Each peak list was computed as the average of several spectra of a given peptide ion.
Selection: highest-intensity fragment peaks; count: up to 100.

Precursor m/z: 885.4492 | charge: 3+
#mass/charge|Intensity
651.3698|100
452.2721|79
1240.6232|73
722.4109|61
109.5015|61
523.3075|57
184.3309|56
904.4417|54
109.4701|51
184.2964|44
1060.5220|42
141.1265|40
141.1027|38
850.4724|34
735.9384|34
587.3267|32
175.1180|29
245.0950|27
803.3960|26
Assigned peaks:
* 175.1180 = y1 +R
* 587.3267 = y5
* 803.3960 = y7 +SE
* 904.4417 = y8 +T
* 1060.5220 = y10 +GV
* 452.2721 = b1 +(itraq8)-F
* 523.3075 = b2 +A
* 651.3698 = b3 +Q
* 722.4109 = b4 +A
* 850.4724 = b5 +Q
* 1240.6232 = y12-CH4SO
* 245.0950 = int. PM(ox)
Interpretation: (itraq8)-FAQAQNC(cam)LLPM(ox)GVTSENVAQR
Estimated confidence: 99%
Calculated monoisotopic mass: 2653.3259 Da
Backbone bonds with an ion: 10 of 20
Protein: 3-ketoacyl-CoA thiolase 2, peroxisomal (PED1, Q56WD9)
Position in protein: 186-206
Residues whose order the peaks leave open: N6-M11, G12-V13, S15-E16, N17-Q20

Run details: Sample from Arabidopsis thaliana. Frag. method: HCD.